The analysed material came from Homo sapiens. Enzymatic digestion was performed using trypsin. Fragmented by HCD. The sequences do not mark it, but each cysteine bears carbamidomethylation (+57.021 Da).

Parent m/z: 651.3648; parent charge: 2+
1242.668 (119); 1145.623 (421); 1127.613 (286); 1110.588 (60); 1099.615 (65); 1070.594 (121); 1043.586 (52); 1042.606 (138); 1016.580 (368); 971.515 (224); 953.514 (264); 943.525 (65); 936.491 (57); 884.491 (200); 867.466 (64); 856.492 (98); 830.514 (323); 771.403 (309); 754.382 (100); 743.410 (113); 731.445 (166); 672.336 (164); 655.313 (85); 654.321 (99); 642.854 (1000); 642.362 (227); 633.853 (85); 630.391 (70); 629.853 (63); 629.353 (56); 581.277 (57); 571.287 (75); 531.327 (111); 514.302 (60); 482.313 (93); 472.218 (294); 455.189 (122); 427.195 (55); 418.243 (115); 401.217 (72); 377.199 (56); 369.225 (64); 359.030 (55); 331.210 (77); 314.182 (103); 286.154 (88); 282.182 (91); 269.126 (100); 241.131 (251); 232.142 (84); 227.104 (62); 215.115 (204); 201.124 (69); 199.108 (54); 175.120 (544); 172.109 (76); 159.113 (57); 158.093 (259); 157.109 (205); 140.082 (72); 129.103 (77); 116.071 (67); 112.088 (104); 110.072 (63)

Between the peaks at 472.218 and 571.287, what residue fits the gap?
Taking the difference yields 99.069, in agreement with valine (V), residue mass 99.068.

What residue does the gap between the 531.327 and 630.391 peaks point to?
The gap comes to 99.064. The residue that fits is valine (V), residue mass 99.068.

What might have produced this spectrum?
{"RQ(+0.98)GEVTVLSVGR": "high"}

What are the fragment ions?
y1 at 175.120 | y2 at 232.142 | y3 at 331.210 | y4 at 418.243 | y5 at 531.327 | y6 at 630.391 | y7 at 731.445 | y8 at 830.514 | y10 at 1016.580 | y11 at 1145.623 | b2 at 286.154 | b4 at 472.218 | b5 at 571.287 | b6 at 672.336 | b7 at 771.403 | b8 at 884.491 | b9 at 971.515 | b10 at 1070.594 | b11 at 1127.613 | y1-H2O at 157.109 | y1-NH3 at 158.093 | y2-NH3 at 215.115 | y3-NH3 at 314.182 | y4-NH3 at 401.217 | y5-NH3 at 514.302 | b2-NH3 at 269.126 | b4-NH3 at 455.189 | b6-H2O at 654.321 | b6-NH3 at 655.313 | b7-NH3 at 754.382 | b7-H2O²⁺ at 377.199 | b8-NH3 at 867.466 | b9-H2O at 953.514 | b11-NH3 at 1110.588 | a7 at 743.410 | a8 at 856.492 | a9 at 943.525 | a11 at 1099.615 | precursor-H2O²⁺ at 642.362 | precursor-NH3²⁺ at 642.854 | int(VT) at 201.124 | imm R-NH3 at 112.088

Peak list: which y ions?
y1, y2, y3, y4, y5, y6, y7, y8, y10 and y11.

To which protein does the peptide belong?
RELT-like protein 1 (RELL1, Q8IUW5), residues 216 to 227.